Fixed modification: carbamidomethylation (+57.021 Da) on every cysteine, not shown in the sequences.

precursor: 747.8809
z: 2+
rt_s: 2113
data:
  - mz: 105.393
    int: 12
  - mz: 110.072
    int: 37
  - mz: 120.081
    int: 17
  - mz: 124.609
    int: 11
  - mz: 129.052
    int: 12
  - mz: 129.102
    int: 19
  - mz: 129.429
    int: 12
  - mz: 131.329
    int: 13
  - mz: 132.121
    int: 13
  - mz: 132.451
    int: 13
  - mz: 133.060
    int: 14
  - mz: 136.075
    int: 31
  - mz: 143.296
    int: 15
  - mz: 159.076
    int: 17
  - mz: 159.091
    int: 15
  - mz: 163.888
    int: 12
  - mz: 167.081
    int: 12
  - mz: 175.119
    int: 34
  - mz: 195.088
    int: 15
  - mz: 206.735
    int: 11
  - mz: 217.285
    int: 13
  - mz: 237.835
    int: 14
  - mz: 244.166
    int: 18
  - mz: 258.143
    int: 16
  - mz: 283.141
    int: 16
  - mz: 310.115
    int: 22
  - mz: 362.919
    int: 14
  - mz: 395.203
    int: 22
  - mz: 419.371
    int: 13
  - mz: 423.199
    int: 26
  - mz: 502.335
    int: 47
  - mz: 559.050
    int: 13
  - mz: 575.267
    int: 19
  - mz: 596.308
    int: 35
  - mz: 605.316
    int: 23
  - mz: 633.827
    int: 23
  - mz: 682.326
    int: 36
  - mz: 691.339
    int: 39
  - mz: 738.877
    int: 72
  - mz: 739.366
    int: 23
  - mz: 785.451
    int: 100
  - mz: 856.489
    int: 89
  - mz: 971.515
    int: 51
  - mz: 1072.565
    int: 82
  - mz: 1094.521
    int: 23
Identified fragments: 110.072 imm. H | 175.119 y1+ | 195.088 internal-GH | 258.143 a3+ | 310.115 internal-DGH | 395.203 a4+ | 423.199 b4+ | 502.335 y4+ | 596.308 y11-H2O++ | 605.316 y11++ | 633.827 y12++ | 691.339 y13++ | 738.877 p-H2O++ | 739.366 p-NH3++ | 785.451 y7+ | 856.489 y8+ | 971.515 y9+ | 1072.565 y10+
Top hit: LDGHTDAPADLLTR (very strong, 99%)
PTMs: none
Chemical formula: C63H103N19O23
Explained intensity: 64%
Cleavages seen: 9 of 13
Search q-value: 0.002
From protein: ESX-3 secretion system protein EccE3 (eccE3, P9WJE5)
Protein's organism: Mycobacterium tuberculosis

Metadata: Organisms in this study: Homo sapiens and Mycobacterium tuberculosis H37Rv. Recorded for this sample: material: exhaled breath condensate; extract: total protein, trypsin digest. Protease used: trypsin. The experiment used Q Exactive HF-X as its mass spectrometer.